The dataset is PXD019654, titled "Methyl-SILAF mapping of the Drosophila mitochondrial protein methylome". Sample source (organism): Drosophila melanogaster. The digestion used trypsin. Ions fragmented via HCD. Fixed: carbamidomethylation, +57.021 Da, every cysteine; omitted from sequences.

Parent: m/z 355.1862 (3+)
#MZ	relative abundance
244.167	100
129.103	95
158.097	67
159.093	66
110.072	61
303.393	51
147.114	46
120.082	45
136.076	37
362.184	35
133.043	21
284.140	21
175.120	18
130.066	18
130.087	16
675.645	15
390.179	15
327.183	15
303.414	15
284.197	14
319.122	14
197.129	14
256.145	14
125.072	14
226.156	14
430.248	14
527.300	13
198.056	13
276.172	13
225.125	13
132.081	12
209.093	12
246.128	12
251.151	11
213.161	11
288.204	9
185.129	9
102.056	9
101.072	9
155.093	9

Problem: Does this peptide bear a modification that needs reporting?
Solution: Modifications to report: none.

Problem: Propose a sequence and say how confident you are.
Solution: KFCTPWPK [0.99]

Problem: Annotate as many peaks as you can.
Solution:
y2: 244.167
y1-H2O: 129.103
imm W: 159.093
y1: 147.114
imm F: 120.082
imm C(cam): 133.043
y1-NH3: 130.087
y2-H2O: 226.156
y3: 430.248
y4: 527.300
b2: 276.172